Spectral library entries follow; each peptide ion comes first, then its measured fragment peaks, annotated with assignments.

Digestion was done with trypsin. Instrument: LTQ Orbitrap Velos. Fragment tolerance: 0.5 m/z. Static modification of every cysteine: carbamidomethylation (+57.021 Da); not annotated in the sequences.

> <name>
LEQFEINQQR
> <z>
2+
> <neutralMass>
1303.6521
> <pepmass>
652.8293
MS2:
• 243.08; 10 (b2)
• 303.14; 17 (y2)
• 371.19; 24 (b3)
• 431.26; 24 (y3)
• 490.28; 9 (a4)
• 501.32; 11
• 514.53; 10
• 518.20; 23 (b4)
• 519.26; 10 (b4 M+1)
• 522.97; 60
• 528.31; 11
• 531.85; 68 (y8²⁺)
• 545.30; 100 (y4)
• 546.33; 23 (y4 M+1)
• 550.30; 10
• 558.38; 12
• 587.50; 12
• 596.41; 9 (y9²⁺)
• 600.39; 10
• 601.55; 13
• 602.39; 9
• 607.32; 13
• 608.46; 13
• 609.40; 12
• 612.45; 10
• 614.40; 17
• 615.49; 14
• 616.53; 12
• 619.39; 10
• 620.51; 11
• 621.46; 20
• 622.51; 17
• 623.47; 17
• 624.54; 10
• 625.60; 17
• 626.55; 11
• 627.53; 12
• 629.45; 27
• 630.49; 27
• 631.59; 11
• 633.55; 28
• 634.53; 64
• 635.45; 68
• 636.32; 15
• 637.51; 15
• 640.62; 15
• 641.38; 10
• 642.61; 66
• 643.51; 71 (precursor-H2O²⁺)
• 644.40; 29
• 658.36; 56 (y5)
• 659.36; 16 (y5 M+1)
• 732.45; 9
• 760.28; 43 (b6)
• 761.32; 15 (b6 M+1)
• 787.39; 50 (y6)
• 788.38; 16 (y6 M+1)
• 874.39; 10 (b7)
• 934.44; 54 (y7)
• 935.43; 25 (y7 M+1)
• 1002.53; 9 (b8)
• 1062.47; 18 (y8)
• 1063.46; 9 (y8 M+1)
• 1130.45; 10 (b9)
END
Certainty: firm, 99%

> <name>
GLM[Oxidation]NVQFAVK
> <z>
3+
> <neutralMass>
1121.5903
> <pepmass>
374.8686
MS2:
• 129.03; 9
• 130.07; 5
• 147.06; 10 (y1)
• 186.14; 4
• 199.09; 5
• 204.13; 7
• 227.08; 6
• 228.09; 5
• 232.65; 7
• 243.33; 5
• 246.12; 9 (y2)
• 252.16; 24
• 261.11; 11
• 266.09; 4
• 274.50; 4
• 277.17; 4
• 293.09; 4
• 296.71; 10 (y5²⁺)
• 298.19; 13
• 307.74; 4
• 316.26; 6
• 317.20; 20 (y3)
• 318.16; 6
• 321.41; 11
• 330.19; 87 (b6²⁺)
• 331.17; 10
• 339.24; 5
• 345.33; 4
• 346.24; 7 (y6²⁺)
• 347.28; 4
• 348.13; 6
• 353.66; 24
• 356.15; 12
• 357.16; 16
• 358.22; 6
• 359.27; 5
• 363.44; 8
• 364.44; 5
• 365.46; 18
• 366.47; 15
• 367.40; 5
• 403.52; 9 (y7²⁺ or b7²⁺)
• 404.23; 5
• 430.29; 15 (b8-H2O²⁺)
• 432.17; 9 (b4)
• 439.29; 7
• 464.25; 100 (y4)
• 465.28; 22 (y4 M+1)
• 476.88; 9 (y8²⁺)
• 488.59; 5
• 489.24; 6
• 505.25; 4
• 511.11; 4
• 512.08; 4
• 514.21; 6
• 522.28; 10
• 531.26; 20 (b5)
• 532.33; 4 (b5 M+1)
• 548.21; 10
• 575.28; 9 (y5-NH3)
• 592.30; 12 (y5)
• 593.27; 4 (y5 M+1)
• 607.40; 4
• 659.23; 7 (b6)
END
Certainty: firm, 99%

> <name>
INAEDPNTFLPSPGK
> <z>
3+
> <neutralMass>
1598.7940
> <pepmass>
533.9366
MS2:
• 228.14; 7 (b2)
• 243.24; 6 (y5²⁺)
• 288.23; 11
• 301.20; 6 (y3)
• 401.29; 33
• 412.24; 16
• 413.31; 6
• 423.93; 6 (y8²⁺)
• 428.36; 12 (b8²⁺ or b4)
• 472.22; 11
• 483.38; 12
• 484.36; 6
• 485.33; 57 (y5)
• 486.36; 13 (y5 M+1)
• 490.37; 8
• 492.90; 20 (b9-H2O²⁺)
• 498.09; 13
• 499.01; 7
• 500.37; 13
• 501.80; 16 (b9²⁺)
• 509.42; 8
• 511.27; 80
• 512.39; 15
• 513.50; 7
• 515.09; 9
• 516.19; 17
• 517.09; 9
• 518.25; 8
• 520.46; 27
• 521.61; 15
• 522.51; 29
• 524.02; 21
• 525.07; 27
• 525.93; 32
• 527.70; 20
• 543.28; 13 (b5)
• 549.53; 10
• 557.44; 100
• 558.47; 52
• 568.30; 10
• 578.11; 10
• 598.39; 20 (y6)
• 599.35; 5 (y6 M+1)
• 619.89; 6
• 625.79; 8
• 642.52; 7
• 650.42; 13 (b12²⁺)
• 654.39; 7
• 656.47; 12
• 663.49; 19
• 664.14; 7
• 667.38; 19
• 668.40; 6
• 678.03; 35 (y13-H2O²⁺)
• 679.08; 10
• 680.06; 7
• 695.03; 11
• 735.00; 9
• 745.43; 8 (y7)
• 770.49; 13
• 780.41; 11
• 855.28; 8 (b8)
• 893.39; 8
• 1002.41; 10 (b9)
END
Certainty: firm, 99%